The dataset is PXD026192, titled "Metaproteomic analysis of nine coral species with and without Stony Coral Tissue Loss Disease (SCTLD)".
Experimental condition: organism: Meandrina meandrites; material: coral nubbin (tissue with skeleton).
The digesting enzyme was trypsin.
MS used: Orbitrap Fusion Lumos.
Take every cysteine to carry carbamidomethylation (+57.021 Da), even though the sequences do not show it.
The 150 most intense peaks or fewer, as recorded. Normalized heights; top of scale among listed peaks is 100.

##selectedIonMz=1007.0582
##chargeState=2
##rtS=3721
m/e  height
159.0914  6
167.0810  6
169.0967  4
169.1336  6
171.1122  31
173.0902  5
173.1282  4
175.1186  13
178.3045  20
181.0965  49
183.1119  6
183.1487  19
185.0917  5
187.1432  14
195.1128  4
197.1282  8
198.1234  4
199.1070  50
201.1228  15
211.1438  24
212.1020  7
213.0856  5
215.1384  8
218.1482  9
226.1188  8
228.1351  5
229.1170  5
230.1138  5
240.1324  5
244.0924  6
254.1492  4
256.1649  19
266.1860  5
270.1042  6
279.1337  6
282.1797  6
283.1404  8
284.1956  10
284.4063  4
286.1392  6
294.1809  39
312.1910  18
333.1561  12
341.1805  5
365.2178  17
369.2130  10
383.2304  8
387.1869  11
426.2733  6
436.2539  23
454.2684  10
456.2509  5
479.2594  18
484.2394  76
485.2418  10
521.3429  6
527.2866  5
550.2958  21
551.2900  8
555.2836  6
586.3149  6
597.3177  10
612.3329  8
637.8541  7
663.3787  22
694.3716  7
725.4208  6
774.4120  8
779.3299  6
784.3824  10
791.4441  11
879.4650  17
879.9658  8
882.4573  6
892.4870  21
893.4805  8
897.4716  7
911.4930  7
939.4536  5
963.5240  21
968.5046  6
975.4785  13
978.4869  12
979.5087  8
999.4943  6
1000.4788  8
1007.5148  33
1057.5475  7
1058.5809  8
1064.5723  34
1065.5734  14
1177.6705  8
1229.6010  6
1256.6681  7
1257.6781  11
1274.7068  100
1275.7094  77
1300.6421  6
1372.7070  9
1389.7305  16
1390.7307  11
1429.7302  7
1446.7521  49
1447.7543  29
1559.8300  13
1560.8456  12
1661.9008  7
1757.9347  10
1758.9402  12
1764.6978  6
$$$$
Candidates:
1. AALPTIGDPITATQLANFAK [99%]
Mods: none
Chemical formula: C91H149N23O28
Theoretical neutral mass: 2012.0942 Da
Share of listed intensity explained: 57%
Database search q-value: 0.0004
Neutral mass: 2012.102 Da
Ions assigned: y2-NH3 201.1228, y2 218.1482, b3 256.1649, internal ALP 282.1797, internal IGD 286.1392, internal LPT-H2O 294.1809, internal LPT 312.1910, internal ANF 333.1561, y3 365.2178, internal PTIG 369.2130, internal ALPT 383.2304, internal TIGD 387.1869, b5-H2O 436.2539, b5 454.2684, y4 479.2594, internal PTIGD 484.2394, internal PTIGD iso1 485.2418, y5 550.2958, internal PITATQ 612.3329, y12++ 637.8541, y6 663.3787, y7-NH3 774.4120, y7 791.4441, y17++ 879.4650, y17++ iso1 879.9658, y8 892.4870, y9 963.5240, y10 1064.5723, y10 iso1 1065.5734, y12-NH3 1257.6781, y12 1274.7068, y12 iso1 1275.7094, y13-NH3 1372.7070, y13 1389.7305, y13 iso1 1390.7307, y14-NH3 1429.7302, y14 1446.7521, y14 iso1 1447.7543, y15 1559.8300, y15 iso1 1560.8456, y17 1757.9347, y17 iso1 1758.9402